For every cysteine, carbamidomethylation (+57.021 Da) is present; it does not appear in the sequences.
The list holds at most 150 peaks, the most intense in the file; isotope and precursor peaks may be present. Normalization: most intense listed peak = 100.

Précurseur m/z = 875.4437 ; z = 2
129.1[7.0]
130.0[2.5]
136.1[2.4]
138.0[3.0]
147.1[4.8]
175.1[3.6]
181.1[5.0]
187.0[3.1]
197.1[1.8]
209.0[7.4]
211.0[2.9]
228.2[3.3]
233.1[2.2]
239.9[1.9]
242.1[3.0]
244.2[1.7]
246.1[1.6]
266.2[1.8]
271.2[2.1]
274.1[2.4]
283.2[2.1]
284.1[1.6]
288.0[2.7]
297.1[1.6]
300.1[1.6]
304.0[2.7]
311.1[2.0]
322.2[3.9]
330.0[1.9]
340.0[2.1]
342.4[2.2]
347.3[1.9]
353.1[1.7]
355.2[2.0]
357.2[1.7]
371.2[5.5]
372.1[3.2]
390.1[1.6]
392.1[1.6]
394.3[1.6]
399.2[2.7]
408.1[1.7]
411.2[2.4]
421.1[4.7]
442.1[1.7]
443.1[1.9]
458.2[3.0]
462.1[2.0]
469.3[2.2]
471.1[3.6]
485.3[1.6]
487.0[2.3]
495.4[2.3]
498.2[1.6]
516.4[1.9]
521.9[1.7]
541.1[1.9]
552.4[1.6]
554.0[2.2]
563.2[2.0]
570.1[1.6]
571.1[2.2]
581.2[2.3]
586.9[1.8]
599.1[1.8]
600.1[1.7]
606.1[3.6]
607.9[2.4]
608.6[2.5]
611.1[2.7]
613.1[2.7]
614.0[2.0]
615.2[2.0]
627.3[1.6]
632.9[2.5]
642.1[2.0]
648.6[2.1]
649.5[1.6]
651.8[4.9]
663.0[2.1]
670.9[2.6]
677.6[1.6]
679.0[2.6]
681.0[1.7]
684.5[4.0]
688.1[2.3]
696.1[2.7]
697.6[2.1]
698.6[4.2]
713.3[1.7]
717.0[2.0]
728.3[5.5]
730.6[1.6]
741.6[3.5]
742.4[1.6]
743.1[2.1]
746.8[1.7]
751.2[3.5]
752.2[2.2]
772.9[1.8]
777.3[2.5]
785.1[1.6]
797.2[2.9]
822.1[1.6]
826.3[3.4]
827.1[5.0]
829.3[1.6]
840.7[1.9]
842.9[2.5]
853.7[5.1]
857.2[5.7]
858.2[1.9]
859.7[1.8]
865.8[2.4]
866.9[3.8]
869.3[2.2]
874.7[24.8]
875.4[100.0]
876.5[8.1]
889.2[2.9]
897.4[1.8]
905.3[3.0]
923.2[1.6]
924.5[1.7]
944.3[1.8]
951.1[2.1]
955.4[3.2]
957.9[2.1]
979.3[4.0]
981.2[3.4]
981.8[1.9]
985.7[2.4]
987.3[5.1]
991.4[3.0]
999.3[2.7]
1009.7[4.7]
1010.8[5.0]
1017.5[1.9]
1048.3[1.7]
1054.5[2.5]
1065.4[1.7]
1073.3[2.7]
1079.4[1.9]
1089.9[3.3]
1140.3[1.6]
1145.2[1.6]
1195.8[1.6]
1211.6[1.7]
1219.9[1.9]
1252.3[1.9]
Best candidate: HALVYAGDQVYTGEVK
Estimated probability: 99%
Elemental formula: C79H120N20O25
Monoisotopic mass: 1748.8733 Da
Error: -0.3 ppm
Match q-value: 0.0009
Protein: LD14127p (Polr1E, Q9VE94)
Location: 48-63
Protein's organism: Drosophila melanogaster
Measured neutral mass: 1748.873 Da
Peak assignments: 147.1 is y1; 246.1 is y2; 209.0 is b2; 322.2 is b3; 421.1 is b4; 955.4 is b9; 1054.5 is b10; 357.2 is y3-H2O; 181.1 is a2; 627.3 is a6; 136.1 is imm Y

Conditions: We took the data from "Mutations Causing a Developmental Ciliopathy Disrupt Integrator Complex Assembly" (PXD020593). Species in the dataset: Drosophila melanogaster and Homo sapiens. The peptides come from proteins digested with trypsin. Instrument used: Orbitrap Fusion. Fragment m/z values are accurate only to about 0.5.